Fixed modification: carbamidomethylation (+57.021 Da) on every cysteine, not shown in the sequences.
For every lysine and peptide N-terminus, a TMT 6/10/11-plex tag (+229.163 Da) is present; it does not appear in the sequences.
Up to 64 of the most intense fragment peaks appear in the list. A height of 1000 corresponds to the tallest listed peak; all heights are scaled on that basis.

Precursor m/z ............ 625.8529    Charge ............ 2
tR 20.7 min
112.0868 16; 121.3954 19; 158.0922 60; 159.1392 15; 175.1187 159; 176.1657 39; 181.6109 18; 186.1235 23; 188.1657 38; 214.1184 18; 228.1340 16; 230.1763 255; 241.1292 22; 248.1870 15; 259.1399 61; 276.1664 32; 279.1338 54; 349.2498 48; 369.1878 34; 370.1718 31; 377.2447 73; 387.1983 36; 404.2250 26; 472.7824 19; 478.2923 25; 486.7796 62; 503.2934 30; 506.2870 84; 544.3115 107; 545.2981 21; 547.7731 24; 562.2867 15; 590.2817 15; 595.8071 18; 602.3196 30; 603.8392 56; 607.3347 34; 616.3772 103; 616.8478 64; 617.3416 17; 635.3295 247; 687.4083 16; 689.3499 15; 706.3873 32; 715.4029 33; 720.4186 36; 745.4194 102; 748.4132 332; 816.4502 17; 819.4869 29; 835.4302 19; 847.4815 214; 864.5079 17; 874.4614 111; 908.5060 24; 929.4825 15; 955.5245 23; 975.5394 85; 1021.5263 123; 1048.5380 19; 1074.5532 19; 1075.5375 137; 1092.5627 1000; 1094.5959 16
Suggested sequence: FEELVQTR
Confidence in the match: 0.99
Modifications: only the fixed ones
Calculated mass: 1249.6869 Da
Intensity explained: 39%
Backbone bonds with an ion: 7 of 7
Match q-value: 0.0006
Protein's organism: Escherichia coli
Precursor neutral mass: 1249.691 Da
Order not shown by the fragments: none
Matched peaks:
y1	175.1187
y2	276.1664
y3	404.2250
y4	503.2934
y5	616.3772
y6	745.4194
y7	874.4614
b3	635.3295
b4	748.4132
b5	847.4815
b6	975.5394
y1-NH3	158.0922
y2-NH3	259.1399
y3-NH3	387.1983
a3	607.3347
a5	819.4869
parent-H2O 2+	616.8478
parent-NH3 2+	617.3416
int(VQ)	228.1340
imm. R-NH3	112.0868

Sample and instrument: Sample origin: Escherichia coli. Sample conditions: strain: DH5-alpha; material: cell lysate digest; medium: LB broth. Enzyme used for proteolysis: trypsin. Note that the data were acquired on Orbitrap Fusion with HCD fragmentation.